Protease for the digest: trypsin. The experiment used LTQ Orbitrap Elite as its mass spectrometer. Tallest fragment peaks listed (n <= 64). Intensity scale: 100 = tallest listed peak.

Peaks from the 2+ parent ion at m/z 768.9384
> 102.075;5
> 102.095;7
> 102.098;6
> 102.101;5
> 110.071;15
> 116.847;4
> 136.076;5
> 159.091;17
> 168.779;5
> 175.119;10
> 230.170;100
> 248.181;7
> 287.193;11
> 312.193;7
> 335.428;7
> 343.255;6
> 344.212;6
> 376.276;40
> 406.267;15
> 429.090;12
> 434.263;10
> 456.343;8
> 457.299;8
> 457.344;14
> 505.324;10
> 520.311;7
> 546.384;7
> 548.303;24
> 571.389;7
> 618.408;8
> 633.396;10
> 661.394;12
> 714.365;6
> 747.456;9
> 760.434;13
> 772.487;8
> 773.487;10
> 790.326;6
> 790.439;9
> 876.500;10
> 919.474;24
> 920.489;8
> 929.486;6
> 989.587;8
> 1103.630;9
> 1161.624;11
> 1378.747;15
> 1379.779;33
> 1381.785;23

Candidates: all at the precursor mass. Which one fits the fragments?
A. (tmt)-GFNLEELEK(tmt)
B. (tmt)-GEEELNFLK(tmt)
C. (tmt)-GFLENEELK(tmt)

A. b and y ions matched to peaks: 13 for A, 2 for B and 8 for C.

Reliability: confident
Marked peaks:
376.28: y1
548.30: b3
919.47: b6
406.27: a2
760.43: parent-NH3++
661.39: b4
287.19: b1
1161.62: b8
434.26: b2
505.32: y2
876.50: y5
633.40: a4
747.46: y4
790.44: b5
1103.63: y7
989.59: y6
618.41: y3
520.31: a3